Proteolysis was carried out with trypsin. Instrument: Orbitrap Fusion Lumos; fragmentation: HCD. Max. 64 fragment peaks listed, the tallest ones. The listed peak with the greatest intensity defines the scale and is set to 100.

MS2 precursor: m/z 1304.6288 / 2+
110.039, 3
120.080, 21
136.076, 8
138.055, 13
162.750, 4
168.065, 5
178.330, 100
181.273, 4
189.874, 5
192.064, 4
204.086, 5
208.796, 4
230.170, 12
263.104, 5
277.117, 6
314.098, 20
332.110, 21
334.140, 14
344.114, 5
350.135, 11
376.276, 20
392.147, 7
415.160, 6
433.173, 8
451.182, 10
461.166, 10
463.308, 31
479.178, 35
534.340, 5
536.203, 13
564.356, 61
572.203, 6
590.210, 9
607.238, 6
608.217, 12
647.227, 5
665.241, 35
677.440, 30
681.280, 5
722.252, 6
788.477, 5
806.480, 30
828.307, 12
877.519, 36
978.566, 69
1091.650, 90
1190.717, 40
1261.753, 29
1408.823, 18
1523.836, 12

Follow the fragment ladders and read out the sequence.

Neutral mass 2607.243 Da (precursor m/z 1304.6288, 2+).

y ladder, starting at 19.018 for water plus a proton, read from the C-terminus:
y1 376.276: +357.258 = K(+229.16)
y2 463.308: +87.032 = S
y3 564.356: +101.048 = T
y4 677.440: +113.084 = L/I
y5 806.480: +129.040 = E
y6 877.519: +71.039 = A
y7 978.566: +101.047 = T
y8 1091.650: +113.084 = L/I
y9 1190.717: +99.067 = V
y10 1261.753: +71.036 = A
y11 1408.823: +147.070 = F
y12 1523.836: +115.013 = D
Between the last y ion and the whole peptide (MH+): 1084.41 = an unassigned stretch

b-ion ladder, read starting at the N-terminus, from a single proton (1.007):
b(n) 332.110: +331.103 = an unassigned stretch
b(n) 479.178: +147.068 = F
b(n) 608.217: +129.039 = E
b(n) 665.241: +57.024 = G
b(n) 828.307: +163.066 = Y

Joining the ladders at b 828.307 and y 1523.836: 257.11 = a mass that would fit A + W, or E + Q

Sequence with mass gaps: (331.103 Da)FEGY(257.11 Da)DFAVLTAELTSK(+229.16). Leu and Ile weigh the same, so both are written L.

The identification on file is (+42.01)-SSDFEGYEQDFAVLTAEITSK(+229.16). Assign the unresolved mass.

331.103 = (+42.01)-SSD (calculated 331.102)
257.11 = EQ (calculated 257.101)
The peptide's calculated mass is 2607.243 Da.

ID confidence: 99%
Peaks accounted for: 376.276 -> y1 +K(+229.16) | 463.308 -> y2 +S | 564.356 -> y3 +T | 677.440 -> y4 +I | 806.480 -> y5 +E | 877.519 -> y6 +A | 978.566 -> y7 +T | 1091.650 -> y8 +L | 1190.717 -> y9 +V | 1261.753 -> y10 +A | 1408.823 -> y11 +F | 1523.836 -> y12 +D | 332.110 -> b3 +(+42.01)-SSD | 479.178 -> b4 +F | 608.217 -> b5 +E | 665.241 -> b6 +G | 828.307 -> b7 +Y | 788.477 -> y5-H2O | 314.098 -> b3-H2O | 461.166 -> b4-H2O | 590.210 -> b5-H2O | 647.227 -> b6-H2O | 451.182 -> a4 | 263.104 -> internal DF | 277.117 -> internal FE | 334.140 -> internal FEG | 350.135 -> internal SDF | 392.147 -> internal DFE | 120.080 -> F immonium | 136.076 -> Y immonium | 230.170 -> tag ion